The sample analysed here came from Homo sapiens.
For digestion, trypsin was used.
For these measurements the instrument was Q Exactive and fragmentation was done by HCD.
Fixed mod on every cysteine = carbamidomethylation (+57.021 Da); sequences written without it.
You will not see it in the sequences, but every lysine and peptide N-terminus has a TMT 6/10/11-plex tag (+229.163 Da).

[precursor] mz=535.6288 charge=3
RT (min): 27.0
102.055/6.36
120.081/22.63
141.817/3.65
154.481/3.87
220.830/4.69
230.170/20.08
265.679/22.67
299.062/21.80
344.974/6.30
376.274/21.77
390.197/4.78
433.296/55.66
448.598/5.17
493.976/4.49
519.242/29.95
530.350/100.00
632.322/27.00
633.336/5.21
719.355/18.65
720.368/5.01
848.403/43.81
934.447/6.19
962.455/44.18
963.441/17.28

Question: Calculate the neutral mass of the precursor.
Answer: 1603.865 Da, which is the difference m/z − 1.00728 multiplied by 3.

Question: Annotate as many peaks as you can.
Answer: 376.274 [y1], 433.296 [y2], 530.350 [y3], 265.679 [y3^2], 390.197 [b1], 519.242 [b2], 632.322 [b3], 719.355 [b4], 848.403 [b5], 962.455 [b6], 934.447 [a6], 102.055 [imm. E], 230.170 [intact tag]

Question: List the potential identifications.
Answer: CEISENIPGK, probability 99%

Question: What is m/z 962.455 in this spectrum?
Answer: The annotation at m/z 962.455 is b6, which stands for the first 6 residues (CEISEN), charge 1+.

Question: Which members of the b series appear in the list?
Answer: b1, b2, b3, b4, b5 and b6.